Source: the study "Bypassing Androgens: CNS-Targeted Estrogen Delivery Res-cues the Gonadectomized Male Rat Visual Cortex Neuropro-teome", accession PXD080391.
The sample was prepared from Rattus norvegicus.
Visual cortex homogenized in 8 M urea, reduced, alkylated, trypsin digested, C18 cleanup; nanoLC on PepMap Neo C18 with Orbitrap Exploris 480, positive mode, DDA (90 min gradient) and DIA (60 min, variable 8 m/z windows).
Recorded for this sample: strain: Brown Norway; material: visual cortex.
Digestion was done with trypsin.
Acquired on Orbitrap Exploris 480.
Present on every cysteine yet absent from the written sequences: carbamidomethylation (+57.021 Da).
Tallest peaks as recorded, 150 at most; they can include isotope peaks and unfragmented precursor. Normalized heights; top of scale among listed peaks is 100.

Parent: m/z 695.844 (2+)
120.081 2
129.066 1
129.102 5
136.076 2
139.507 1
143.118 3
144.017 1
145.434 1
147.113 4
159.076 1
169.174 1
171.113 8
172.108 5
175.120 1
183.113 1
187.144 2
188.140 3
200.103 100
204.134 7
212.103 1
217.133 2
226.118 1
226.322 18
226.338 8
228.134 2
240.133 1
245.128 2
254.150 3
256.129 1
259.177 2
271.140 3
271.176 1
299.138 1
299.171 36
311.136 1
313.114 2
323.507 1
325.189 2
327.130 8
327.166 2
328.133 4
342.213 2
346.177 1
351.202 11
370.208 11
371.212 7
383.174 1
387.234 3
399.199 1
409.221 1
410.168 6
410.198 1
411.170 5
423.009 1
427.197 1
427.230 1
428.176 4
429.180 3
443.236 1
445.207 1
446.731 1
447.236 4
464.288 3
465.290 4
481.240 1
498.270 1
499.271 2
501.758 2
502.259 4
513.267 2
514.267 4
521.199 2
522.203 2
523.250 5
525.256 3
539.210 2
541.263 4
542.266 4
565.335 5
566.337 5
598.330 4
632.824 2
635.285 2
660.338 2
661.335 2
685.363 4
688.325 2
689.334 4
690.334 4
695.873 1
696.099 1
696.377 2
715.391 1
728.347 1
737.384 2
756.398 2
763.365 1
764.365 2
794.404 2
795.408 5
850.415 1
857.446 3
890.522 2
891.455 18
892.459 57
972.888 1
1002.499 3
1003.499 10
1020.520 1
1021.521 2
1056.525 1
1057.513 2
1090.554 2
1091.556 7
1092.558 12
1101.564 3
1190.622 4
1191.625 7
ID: SAMPFTASPAPGTR
Assignment confidence: probable, 90%
PTMs: none; Chemical formula: C60H95N17O19S; Explained intensity: 4%; Bonds covered: 7 of 13; Protein: PDZ and LIM domain protein 1 (Pdlim1, P52944); Protein positions: 123-136; Residues the ladder does not order: S1-A2, P4-F5, P9-T13
Fragment annotation:
120.08: imm. F
159.08: b2
175.12: y1
598.33: y6
635.29: b6
685.36: y7
756.40: y8
857.45: y9
1101.56: y11